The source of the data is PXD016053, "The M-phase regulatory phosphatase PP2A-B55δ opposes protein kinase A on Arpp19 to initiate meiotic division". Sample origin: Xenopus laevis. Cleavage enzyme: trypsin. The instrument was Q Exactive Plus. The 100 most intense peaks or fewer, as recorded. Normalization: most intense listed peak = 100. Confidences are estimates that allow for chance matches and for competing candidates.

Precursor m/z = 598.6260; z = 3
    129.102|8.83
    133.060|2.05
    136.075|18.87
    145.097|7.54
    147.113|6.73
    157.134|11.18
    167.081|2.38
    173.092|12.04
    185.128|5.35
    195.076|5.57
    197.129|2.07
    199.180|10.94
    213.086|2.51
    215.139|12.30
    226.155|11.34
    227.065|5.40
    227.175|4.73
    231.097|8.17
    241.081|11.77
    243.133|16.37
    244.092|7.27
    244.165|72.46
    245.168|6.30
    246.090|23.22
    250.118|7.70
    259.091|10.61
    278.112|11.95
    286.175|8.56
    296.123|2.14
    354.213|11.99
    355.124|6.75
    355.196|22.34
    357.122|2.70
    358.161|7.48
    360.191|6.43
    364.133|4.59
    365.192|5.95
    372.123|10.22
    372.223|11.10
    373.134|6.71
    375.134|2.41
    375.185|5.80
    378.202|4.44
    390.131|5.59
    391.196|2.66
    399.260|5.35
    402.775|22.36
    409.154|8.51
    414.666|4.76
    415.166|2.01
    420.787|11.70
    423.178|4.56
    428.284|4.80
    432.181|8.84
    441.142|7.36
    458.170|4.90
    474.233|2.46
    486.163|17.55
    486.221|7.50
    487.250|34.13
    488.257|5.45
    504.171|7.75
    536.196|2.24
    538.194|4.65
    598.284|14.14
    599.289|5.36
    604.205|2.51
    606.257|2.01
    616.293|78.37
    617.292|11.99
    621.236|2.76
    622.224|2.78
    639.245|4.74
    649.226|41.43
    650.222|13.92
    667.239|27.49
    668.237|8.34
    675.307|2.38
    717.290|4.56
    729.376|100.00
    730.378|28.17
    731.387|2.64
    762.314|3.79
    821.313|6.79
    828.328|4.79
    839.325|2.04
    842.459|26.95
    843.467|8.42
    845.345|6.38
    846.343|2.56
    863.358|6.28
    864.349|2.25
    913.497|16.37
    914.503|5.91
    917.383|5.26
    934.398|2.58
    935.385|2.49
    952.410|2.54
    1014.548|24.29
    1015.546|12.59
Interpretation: EEMNYITAIIEDQPK
Estimated confidence: 0.99
PTMs: none
Calculated monoisotopic mass: 1792.8553 Da
Intensity explained: 83%
Precursor neutral mass: 1792.856 Da
Stretches of unproven order: none
Fragment annotation:
y1-H2O 129.102
Imm-Y 136.075
internal TA-CO 145.097
y1 147.113
internal AI-CO 157.134
internal TA 173.092
internal AI 185.128
internal IT-H2O 197.129
internal II-CO 199.180
internal IT 215.139
y2-H2O 226.155
internal II 227.175
a2 231.097
b2-H2O 241.081
internal IE 243.133
internal DQ 244.092
y2 244.165
y2 M+1 245.168
internal MN 246.090
internal NY-CO 250.118
b2 259.091
internal NY 278.112
internal ITA 286.175
y3-H2O 354.213
internal EDQ-H2O 355.124
y3-NH3 355.196
internal EMN-H2O 357.122
internal IED 358.161
internal YIT-H2O 360.191
y6²⁺ 365.192
b3-H2O 372.123
y3 372.223
internal EDQ 373.134
internal EMN 375.134
internal YIT 378.202
b3 390.131
internal NYI 391.196
internal ITAI 399.260
internal MNY 409.154
b4-H2O 486.163
internal IEDQ 486.221
y4 487.250
y4 M+1 488.257
b4 504.171
internal EMNY 538.194
y5 616.293
y5 M+1 617.292
a5 639.245
b5-H2O 649.226
b5 667.239
b5 M+1 668.237
y6 729.376
y6 M+1 730.378
y6 M+2 731.387
b6-H2O 762.314
y7 842.459
y7 M+1 843.467
b7-H2O 863.358
b7-NH3 864.349
y8 913.497
y8 M+1 914.503
b8-H2O 934.398
b8-NH3 935.385
b8 952.410
y9 1014.548
y9 M+1 1015.546